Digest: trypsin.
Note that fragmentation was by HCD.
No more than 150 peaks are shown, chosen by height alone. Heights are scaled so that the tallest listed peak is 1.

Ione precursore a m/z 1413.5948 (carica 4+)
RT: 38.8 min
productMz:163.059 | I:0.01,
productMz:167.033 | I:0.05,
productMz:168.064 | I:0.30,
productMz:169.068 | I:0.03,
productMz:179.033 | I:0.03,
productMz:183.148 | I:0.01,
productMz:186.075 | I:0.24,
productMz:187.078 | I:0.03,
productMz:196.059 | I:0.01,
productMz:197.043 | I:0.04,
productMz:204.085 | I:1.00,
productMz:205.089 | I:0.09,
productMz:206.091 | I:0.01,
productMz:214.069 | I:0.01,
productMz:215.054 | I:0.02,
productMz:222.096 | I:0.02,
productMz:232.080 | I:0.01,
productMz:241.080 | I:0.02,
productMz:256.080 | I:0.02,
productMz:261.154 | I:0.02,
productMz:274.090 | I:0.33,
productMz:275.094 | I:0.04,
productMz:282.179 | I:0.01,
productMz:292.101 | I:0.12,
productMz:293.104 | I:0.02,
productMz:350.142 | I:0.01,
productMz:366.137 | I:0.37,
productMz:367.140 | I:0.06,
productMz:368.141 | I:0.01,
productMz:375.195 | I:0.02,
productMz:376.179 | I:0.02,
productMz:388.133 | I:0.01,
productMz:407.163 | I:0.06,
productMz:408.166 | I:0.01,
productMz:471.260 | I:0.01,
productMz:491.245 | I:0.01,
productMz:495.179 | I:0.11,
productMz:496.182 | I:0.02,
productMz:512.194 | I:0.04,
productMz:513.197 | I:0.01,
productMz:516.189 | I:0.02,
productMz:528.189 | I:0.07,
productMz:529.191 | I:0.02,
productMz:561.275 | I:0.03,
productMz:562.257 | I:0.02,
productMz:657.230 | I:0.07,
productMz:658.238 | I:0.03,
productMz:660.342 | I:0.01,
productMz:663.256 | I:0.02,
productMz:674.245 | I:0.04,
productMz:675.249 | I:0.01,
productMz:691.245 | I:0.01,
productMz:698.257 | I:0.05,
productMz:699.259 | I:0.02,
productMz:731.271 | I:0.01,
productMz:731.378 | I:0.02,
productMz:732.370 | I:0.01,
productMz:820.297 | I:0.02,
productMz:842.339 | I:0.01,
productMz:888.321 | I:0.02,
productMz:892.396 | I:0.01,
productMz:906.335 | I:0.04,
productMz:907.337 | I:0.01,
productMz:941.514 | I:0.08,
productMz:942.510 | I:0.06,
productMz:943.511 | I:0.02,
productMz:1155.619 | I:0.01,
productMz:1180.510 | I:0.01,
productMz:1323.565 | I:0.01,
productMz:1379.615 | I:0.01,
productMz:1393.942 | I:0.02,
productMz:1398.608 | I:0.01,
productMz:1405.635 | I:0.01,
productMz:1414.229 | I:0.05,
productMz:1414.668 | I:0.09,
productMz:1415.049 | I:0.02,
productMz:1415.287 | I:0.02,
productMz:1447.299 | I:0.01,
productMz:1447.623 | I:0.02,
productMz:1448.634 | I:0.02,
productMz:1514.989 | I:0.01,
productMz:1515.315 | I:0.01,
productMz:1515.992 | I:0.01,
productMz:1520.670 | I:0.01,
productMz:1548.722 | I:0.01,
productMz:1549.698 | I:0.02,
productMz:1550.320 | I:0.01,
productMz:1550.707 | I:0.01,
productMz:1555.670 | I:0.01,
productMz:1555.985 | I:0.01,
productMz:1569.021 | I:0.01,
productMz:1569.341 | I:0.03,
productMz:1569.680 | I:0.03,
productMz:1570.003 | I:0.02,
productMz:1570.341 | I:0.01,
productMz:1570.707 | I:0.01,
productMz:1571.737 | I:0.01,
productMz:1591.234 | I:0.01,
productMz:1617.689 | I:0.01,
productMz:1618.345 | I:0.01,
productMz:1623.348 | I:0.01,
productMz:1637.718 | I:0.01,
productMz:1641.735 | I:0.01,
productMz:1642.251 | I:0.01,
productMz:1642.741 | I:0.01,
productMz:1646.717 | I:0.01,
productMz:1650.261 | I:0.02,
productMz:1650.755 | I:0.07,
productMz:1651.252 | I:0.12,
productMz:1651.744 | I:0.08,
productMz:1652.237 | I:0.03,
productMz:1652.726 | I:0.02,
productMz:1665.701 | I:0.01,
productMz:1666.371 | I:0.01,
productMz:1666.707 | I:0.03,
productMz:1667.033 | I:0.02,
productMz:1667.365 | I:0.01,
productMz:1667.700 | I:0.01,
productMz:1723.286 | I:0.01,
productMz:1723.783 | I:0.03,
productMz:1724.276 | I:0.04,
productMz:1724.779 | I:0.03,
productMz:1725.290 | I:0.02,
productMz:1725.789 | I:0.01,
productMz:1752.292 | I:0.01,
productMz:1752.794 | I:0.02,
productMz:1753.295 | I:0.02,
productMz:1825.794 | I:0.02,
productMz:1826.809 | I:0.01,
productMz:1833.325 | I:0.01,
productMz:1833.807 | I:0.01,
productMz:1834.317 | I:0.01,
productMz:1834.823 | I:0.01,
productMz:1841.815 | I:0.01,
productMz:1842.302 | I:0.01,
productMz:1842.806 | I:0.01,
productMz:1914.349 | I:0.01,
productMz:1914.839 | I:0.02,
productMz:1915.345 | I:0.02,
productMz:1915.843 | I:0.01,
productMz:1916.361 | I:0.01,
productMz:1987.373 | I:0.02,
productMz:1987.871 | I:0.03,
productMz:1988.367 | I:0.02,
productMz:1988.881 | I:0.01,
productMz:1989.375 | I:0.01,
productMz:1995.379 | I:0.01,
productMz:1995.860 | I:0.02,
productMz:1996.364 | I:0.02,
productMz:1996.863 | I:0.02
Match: M[Oxidation]HYDQSQPPYYN[Glycan:HexNAc5Hex5Fuc1NeuAc2]VTAMNVPIAVWNGGK selected as M+1 - highly likely
PTMs: oxidation on M1 and an N-glycan of composition HexNAc5Hex5Fuc1NeuAc2 on N12; Formula: C237H361N43O111S2; Theoretical neutral mass: 5649.3367 Da; Matched intensity: 63%; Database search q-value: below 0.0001; Order not fixed by the main ion series: M1-Q7, P8-V18, P19-I20, G25-K27
Assignments: oxonium HexNAc-2H2O 168.064, oxonium HexNAc-2H2O isotope 169.068, oxonium HexNAc-H2O 186.075, oxonium HexNAc-H2O isotope 187.078, oxonium HexNAc 204.085, oxonium HexNAc isotope 205.089, oxonium HexNAc 2nd isotope 206.091, y3 261.154, oxonium NeuAc-H2O 274.090, oxonium NeuAc-H2O isotope 275.094, int PIA 282.179, oxonium NeuAc 292.101, oxonium NeuAc isotope 293.104, oxonium HexHexNAc 366.137, oxonium HexHexNAc isotope 367.140, oxonium HexHexNAc 2nd isotope 368.141, y4 375.195, y9^2+ 471.260, oxonium HexHexNAcFuc 512.194, oxonium HexHexNAcFuc isotope 513.197, oxonium Hex2HexNAc 528.189, oxonium Hex2HexNAc isotope 529.191, y5 561.275, oxonium HexHexNAcNeuAc 657.230, oxonium HexHexNAcNeuAc isotope 658.238, y6 660.342, y7 731.378, b7-CH4SO 842.339, b7-H2O 888.321, b7 906.335, b7 isotope 907.337, y9 941.514, y9 isotope 942.510, y9 2nd isotope 943.511, Y0^2+ 1548.722, Y1^2+ 1650.261, Y1^2+ isotope 1650.755, Y1^2+ 2nd isotope 1651.252, Y1^2+ 3rd isotope 1651.744